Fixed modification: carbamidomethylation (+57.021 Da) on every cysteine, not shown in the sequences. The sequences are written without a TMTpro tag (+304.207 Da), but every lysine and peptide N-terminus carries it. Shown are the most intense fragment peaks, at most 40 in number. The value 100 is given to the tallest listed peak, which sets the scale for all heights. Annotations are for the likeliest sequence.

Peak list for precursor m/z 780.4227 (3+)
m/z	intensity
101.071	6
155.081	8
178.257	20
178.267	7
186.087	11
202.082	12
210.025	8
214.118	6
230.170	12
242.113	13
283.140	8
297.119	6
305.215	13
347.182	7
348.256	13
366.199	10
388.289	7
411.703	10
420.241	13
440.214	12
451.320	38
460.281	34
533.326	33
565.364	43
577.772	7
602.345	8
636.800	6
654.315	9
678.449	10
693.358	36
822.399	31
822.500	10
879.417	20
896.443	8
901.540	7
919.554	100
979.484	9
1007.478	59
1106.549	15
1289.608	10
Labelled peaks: y1 at 451.320, y2 at 565.364, y3 at 678.449, y5 at 822.500, y6 at 919.554, y6^2+ at 460.281, b1 at 420.241, b2 at 533.326, b3 at 693.358, b4 at 822.399, b5 at 879.417, b6 at 1007.478, b7 at 1106.549, y6-H2O at 901.540, b9-H2O at 1289.608, a6 at 979.484, internal PG at 155.081, internal GQ at 186.087, internal NS at 202.082, internal VN at 214.118, internal PGS at 242.113, immonium Q at 101.071, intact tag at 305.215
Rank 1: DICEGQVNSLPGSINK
Confidence: 99%
Modifications: only the fixed ones
Chemical formula: C87[13C]14H169N23[15N]4O33S
Bonds covered: 12 of 15
Protein match: Complement C3 (C3, P01027)
Organism: Mus musculus
Neutral mass: 2338.246 Da
Order not shown by the fragments: N8-L10, G12-S13

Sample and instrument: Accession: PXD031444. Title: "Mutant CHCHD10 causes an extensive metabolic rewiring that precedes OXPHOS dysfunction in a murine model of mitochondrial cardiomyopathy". Taxonomy: Mus musculus. Sample details: material: heart. enzyme=trypsin. Acquired on Orbitrap Fusion Lumos with HCD.